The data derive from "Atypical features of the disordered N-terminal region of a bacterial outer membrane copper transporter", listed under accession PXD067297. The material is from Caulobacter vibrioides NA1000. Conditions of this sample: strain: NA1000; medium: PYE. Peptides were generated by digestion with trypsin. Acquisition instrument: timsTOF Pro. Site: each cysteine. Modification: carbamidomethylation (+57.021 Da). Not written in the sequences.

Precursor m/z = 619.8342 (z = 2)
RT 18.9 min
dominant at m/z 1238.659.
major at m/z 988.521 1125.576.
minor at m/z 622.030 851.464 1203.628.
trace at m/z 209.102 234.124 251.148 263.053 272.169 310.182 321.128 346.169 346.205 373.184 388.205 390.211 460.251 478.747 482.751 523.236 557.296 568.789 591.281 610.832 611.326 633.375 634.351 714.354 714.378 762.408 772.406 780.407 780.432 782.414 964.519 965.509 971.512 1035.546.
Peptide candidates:
* LHHAFSSIAAGK, probability 99%
PTMs: none | Chemical formula: C56H87N17O15 | Calculated mass: 1237.6568 Da | Mass error: -2.3 ppm | Explained intensity: 71% | Cleavages seen: 7 of 11 | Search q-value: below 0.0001 | Protein match: Enoyl-CoA hydratase (CCNA_01927, A0A0H3C7R8) | Peptide ends: one end was not made by the enzyme
Annotation: 209.102 -> internal HA, 251.148 -> b2, 346.205 -> y4, 388.205 -> b3, 482.751 -> b9(2+), 610.832 -> parent-18(2+), 611.326 -> parent-17(2+), 762.408 -> y8-18, 780.432 -> y8, 851.464 -> y9, 964.519 -> b9, 971.512 -> y10-17, 988.521 -> y10, 1035.546 -> b10, 1125.576 -> y11, 1238.659 -> parent